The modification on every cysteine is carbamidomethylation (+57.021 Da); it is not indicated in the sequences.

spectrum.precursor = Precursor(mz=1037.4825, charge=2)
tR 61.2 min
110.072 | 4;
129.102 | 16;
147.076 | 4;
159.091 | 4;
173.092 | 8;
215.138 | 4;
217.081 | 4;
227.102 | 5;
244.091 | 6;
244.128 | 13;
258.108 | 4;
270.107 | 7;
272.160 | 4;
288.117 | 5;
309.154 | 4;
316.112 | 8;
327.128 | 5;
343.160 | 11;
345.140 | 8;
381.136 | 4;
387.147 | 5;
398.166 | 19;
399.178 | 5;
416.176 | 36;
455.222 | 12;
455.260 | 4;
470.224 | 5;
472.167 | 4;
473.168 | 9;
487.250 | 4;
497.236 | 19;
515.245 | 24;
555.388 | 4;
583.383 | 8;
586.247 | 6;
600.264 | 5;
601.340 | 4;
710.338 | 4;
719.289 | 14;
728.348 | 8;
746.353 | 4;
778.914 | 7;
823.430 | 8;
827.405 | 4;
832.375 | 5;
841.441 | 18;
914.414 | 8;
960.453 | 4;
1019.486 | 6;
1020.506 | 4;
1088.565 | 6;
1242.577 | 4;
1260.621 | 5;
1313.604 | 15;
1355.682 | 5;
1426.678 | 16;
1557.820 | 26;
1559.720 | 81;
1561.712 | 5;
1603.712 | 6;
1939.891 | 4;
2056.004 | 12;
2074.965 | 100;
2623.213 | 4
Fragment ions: b3+ = 244.091 | internal ADT-H2O = 270.107 | internal TAV = 272.160 | internal ADT = 288.117 | b4-H2O+ = 327.128 | b4+ = 345.140 | b5-H2O+ = 398.166 | b5+ = 416.176 | internal PSDGD = 472.167 | internal PEMD = 473.168 | a6+ = 487.250 | b6-H2O+ = 497.236 | b6+ = 515.245 | internal PSDGDK = 600.264 | y6+ = 719.289 | y7+ = 832.375 | b18++ = 914.414 | y9+ = 1088.565 | b13+ = 1242.577 | y11+ = 1260.621 | b14+ = 1355.682 | y14+ = 1559.720
Proposed peptide: GADTAVPSDGDKKLPEMDID (very strong, 99%)
Modified residues: none | Calculated monoisotopic mass: 2072.9572 Da | Mass error: -3.3 ppm | Intensity explained: 41% | Bonds covered: 9 of 19 | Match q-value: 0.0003 | Source protein: Heat shock 70 kDa protein 4 (Hspa4, Q61316) | Location: 822-841 | Protein's organism: Mus musculus | Order not shown by the fragments: G1-D3, P7-D9, G10-D11, P15-D18, I19-D20

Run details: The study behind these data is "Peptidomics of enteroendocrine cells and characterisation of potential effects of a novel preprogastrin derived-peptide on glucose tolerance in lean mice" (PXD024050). The sample was obtained from Mus musculus. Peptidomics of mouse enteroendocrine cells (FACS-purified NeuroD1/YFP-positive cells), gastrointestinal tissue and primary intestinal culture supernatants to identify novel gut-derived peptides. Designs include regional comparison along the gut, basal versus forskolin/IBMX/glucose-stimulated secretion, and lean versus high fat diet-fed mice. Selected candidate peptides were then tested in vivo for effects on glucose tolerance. No protease digestion was performed before the peptides were measured. Acquisition instrument: Q Exactive.